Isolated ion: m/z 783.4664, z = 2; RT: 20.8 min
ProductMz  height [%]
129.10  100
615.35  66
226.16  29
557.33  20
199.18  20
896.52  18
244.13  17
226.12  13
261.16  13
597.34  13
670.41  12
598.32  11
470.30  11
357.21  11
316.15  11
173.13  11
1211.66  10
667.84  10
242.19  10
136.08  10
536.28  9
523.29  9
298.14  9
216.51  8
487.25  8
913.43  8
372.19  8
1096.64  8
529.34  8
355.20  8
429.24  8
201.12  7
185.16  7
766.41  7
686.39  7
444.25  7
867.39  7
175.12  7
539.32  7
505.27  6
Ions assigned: y1-18 = 129.10, int SL-28 = 173.13, a2 = 199.18, int SL = 201.12, int PK = 226.16, int LK = 242.19, y2-17 = 244.13, y2 = 261.16, int DSL-18 = 298.14, int DSL = 316.15, int PKE = 355.20, int LKD = 357.21, y3-18 = 372.19, int LKDS = 444.25, b4 = 470.30, int PAPKE = 523.29, a5 = 529.34, b5-18 = 539.32, b5 = 557.33, y5-18 = 597.34, y5-17 = 598.32, y5 = 615.35, b6 = 670.41, y6 = 686.39, y7-17 = 766.41, y8 = 896.52, y10 = 1096.64, y11 = 1211.66
Potential peptides:
1. ILKDSLLPAPKENK 99%
PTMs: none | Mass error: -0.4 ppm | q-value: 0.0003

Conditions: The study profiles surface-exposed and secreted proteins of allergenic fungal conidia by trypsin shaving, comparing the Aspergillus fumigatus surface proteome across growth temperatures and germination stages, and extends the comparison to Alternaria alternata, Penicillium rubens and Cladosporium herbarum. Experimental condition: organism: Alternaria alternata; material: resting conidia. The protein sample was treated with trypsin for digestion. Instrument: Q Exactive.